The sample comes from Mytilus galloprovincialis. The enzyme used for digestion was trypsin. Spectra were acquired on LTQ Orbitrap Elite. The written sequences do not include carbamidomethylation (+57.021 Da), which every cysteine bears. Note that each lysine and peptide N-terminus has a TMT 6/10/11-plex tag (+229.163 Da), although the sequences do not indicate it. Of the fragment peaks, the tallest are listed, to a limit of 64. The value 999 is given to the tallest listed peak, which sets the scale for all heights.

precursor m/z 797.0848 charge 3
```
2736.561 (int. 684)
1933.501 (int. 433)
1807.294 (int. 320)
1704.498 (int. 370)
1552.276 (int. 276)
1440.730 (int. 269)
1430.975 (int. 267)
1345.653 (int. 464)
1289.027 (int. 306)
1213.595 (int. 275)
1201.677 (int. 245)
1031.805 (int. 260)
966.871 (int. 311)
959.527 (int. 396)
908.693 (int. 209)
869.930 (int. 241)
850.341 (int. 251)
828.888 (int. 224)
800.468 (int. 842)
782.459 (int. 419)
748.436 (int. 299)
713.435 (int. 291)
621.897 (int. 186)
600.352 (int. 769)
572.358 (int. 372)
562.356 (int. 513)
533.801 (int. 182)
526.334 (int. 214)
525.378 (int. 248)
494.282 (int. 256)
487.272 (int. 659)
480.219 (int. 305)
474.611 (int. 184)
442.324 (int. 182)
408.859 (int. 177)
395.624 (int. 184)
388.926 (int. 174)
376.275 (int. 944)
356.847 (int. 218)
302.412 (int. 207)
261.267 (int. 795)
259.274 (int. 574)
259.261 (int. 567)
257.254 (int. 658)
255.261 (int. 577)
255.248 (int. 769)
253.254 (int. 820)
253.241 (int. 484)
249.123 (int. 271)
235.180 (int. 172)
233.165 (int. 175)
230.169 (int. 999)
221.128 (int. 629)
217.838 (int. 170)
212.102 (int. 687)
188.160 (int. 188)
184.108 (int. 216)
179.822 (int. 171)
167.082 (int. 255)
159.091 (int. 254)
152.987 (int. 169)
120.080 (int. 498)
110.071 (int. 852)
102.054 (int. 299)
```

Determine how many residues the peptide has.
Peptide length = 17 residues.

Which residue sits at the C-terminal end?
That is lysine (K).

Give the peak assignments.
y1	376.275
y2	562.356
y3	748.436
y5	959.527
b3	487.272
b4	600.352
b5	713.435
b6	800.468
b6-H2O	782.459
a4	572.358
E immonium	102.054
W immonium	159.091
intact tag	230.169

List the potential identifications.
AGELISVVDDSDPNWWK, probability 0.99

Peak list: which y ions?
y1, y2, y3 and y5.

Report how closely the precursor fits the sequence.
Error -1.7 ppm vs. calculated m/z 797.0862.

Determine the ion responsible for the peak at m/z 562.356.
That peak, m/z 562.356, is y2: the last 2 residues (WK), charge 1+.

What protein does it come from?
Signal transducing adaptor molecule (MGAL_10B079229, A0A8B6E4U7), residues 240 to 256.